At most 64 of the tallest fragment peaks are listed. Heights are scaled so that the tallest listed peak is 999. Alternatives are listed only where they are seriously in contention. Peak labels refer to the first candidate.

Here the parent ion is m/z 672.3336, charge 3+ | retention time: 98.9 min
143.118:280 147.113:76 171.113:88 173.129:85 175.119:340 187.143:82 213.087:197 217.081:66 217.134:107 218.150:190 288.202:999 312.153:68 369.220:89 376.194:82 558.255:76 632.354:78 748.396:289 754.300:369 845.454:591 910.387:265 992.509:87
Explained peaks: 288.202 -> y2 | 845.454 -> y7 | 754.300 -> b7 | 175.119 -> y1 | 748.396 -> y6 | 143.118 -> int GI-CO | 910.387 -> b9 | 171.113 -> int GI | 992.509 -> y8 | 558.255 -> int PPFTD | 217.081 -> int TD
Best hit: HEDGSVEVGIFPPFTDIR, probability 90%
PTMs: none | Elemental formula: C91H135N23O29 | Calculated monoisotopic mass: 2013.9796 Da | Error: -0.3 ppm | Matched intensity: 77% | Backbone bonds with an ion: 7 of 17

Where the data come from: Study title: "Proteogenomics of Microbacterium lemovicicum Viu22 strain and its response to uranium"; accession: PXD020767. Taxon: Microbacterium sp. LEw-1055. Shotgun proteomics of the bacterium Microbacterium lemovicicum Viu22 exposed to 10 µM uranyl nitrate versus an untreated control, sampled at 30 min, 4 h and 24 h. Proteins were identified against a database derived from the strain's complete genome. Sample details: strain: Viu22. The protein sample was treated with trypsin for digestion. The instrument used was Q Exactive HF.